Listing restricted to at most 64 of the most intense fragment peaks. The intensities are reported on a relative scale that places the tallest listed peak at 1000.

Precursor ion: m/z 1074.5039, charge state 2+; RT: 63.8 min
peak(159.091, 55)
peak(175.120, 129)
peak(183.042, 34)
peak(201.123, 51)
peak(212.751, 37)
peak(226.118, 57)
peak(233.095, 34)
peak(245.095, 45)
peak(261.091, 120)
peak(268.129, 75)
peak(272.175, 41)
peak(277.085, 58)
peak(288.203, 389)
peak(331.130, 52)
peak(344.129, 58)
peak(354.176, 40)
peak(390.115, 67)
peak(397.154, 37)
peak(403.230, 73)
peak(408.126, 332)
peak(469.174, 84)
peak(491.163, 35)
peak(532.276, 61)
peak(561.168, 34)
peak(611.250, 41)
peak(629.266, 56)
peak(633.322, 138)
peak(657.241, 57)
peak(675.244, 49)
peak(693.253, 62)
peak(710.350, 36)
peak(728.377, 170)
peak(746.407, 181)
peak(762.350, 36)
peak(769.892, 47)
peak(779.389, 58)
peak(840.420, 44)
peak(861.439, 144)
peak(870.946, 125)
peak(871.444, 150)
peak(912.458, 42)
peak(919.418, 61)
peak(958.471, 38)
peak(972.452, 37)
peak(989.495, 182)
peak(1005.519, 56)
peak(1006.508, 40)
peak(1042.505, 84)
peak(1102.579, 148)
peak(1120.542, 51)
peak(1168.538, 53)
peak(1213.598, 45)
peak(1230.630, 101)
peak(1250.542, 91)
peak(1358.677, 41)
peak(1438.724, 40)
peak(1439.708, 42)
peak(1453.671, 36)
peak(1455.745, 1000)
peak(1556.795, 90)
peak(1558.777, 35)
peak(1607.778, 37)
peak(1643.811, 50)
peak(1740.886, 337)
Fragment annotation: 175.12 (y1), 288.20 (y2), 403.23 (y3), 532.28 (y4), 633.32 (y5), 746.41 (y6), 861.44 (y7), 989.50 (y8), 1102.58 (y9), 1230.63 (y10), 1358.68 (y11), 1455.75 (y12), 728.38 (y12^2), 1556.80 (y13), 1643.81 (y14), 1740.89 (y15), 870.95 (y15^2), 261.09 (b2), 408.13 (b3), 693.25 (b6), 972.45 (y8-NH3), 1213.60 (y10-NH3), 1438.72 (y12-NH3), 769.89 (y13-H2O^2), 344.13 (b3-CH4SO), 390.12 (b3-H2O), 629.27 (b6-CH4SO), 675.24 (b6-H2O), 233.10 (a2), 1042.51 (prec-CH4SO^2), 226.12 (int(PQ)), 245.10 (int(M[Oxidation]P)), 277.09 (int(EM[Oxidation])), 354.18 (int(PQQ)), 710.35 (int(PQQLQN[Deamidated])), 871.44 (y15^2 13C)
Matches: {"MEM[Oxidation]PSTPQQLQN[Deamidated]LTEDIR": "75%", "M[Oxidation]EMPSTPQQLQN[Deamidated]LTEDIR": "20%"}

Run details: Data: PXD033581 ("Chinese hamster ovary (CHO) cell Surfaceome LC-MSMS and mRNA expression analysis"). The sample under study is from Cricetulus griseus. Sample conditions: strain: CHO cells; material: cells; extract: cell surface capture N-glycopeptides (biotin hydrazide, streptavidin, PNGaseF release). Proteins were cut into peptides with trypsin. The experiment used Q Exactive HF-X as its mass spectrometer.